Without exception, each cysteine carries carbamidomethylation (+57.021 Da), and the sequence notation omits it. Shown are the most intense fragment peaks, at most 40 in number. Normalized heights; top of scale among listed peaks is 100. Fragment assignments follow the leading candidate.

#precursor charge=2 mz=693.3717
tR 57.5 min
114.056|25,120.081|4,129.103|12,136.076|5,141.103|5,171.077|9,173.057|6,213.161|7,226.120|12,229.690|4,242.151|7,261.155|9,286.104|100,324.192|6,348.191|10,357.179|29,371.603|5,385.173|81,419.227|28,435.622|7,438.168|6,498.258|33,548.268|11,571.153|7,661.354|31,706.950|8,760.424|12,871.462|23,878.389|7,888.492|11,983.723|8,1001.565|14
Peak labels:
* 261.155 = y2
* 348.191 = y3
* 419.227 = y4
* 548.268 = y5
* 661.354 = y6
* 760.424 = y7
* 1001.565 = y9
* 114.056 = b1
* 171.077 = b2
* 286.104 = b3
* 385.173 = b4
* 498.258 = b5
* 129.103 = y1-H2O
* 871.462 = y8-NH3
* 357.179 = a4
* 173.057 = GD internal
* 213.161 = VI internal
* 242.151 = IQ internal
Sequence: (ac)-AGDVIQVLEASNK
Estimated probability: 99%
Modified residues: acetylation on the N-terminus
Molecular formula: C59H100N16O22
Theoretical neutral mass: 1384.7198 Da
Precursor error: +6.5 ppm
Explained intensity: 83%
Source protein: Spermatogenesis-associated protein 13 (SPATA13, Q96N96)
Protein positions: 170-182
Order taken from the database: N12-K13

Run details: In terms of species, the sample is from Homo sapiens. The peptides come from proteins digested with trypsin. The fragmentation method was HCD.